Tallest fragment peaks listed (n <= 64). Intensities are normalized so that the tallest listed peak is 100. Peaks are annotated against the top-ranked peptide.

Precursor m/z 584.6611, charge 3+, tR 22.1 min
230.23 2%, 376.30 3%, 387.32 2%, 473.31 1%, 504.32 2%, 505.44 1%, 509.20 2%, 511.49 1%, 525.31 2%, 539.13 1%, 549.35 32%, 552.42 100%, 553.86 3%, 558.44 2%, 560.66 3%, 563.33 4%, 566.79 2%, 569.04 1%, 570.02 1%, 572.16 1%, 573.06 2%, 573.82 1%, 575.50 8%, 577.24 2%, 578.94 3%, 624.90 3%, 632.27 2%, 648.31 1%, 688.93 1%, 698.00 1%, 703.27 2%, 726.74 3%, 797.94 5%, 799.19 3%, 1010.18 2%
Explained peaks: 376.30 y1 +K(tmt) | 504.32 y2 +Q | 525.31 b6++ | 560.66 b7++ +A | 624.90 b8++ +Q | 578.94 p-H2O+++ | 505.44 y2 isotope
Best hit: (tmt)-EREEYLAQQK(tmt)
How sure: 99%
Alternative assignments: none found
Modifications: a TMT 6/10/11-plex tag on the N-terminus and a TMT 6/10/11-plex tag on K10 | Precursor mass error: -0.3 ppm | Backbone bonds with an ion: 4 of 9 | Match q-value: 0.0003 | From protein: Intraflagellar transport protein 81 homolog (IFT81, Q8WYA0) | Location: 217-226 | Precursor neutral mass: 1750.961 Da

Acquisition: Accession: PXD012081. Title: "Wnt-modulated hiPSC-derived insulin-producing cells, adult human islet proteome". This one is from Homo sapiens. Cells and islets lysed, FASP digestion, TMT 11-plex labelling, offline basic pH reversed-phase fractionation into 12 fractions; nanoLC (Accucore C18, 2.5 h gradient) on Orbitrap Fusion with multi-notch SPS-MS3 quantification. Recorded for this sample: run type: fraction series; material: hiPSC-derived pancreatic endocrine cells and adult pancreatic islets (mixed in TMT pool); extract: basic pH reversed-phase peptide fraction. The protein sample was treated with trypsin for digestion. The mass spectrometer used was Orbitrap Fusion, with CID as the fragmentation method. Low-resolution MS/MS; allow 0.5 m/z on fragment masses.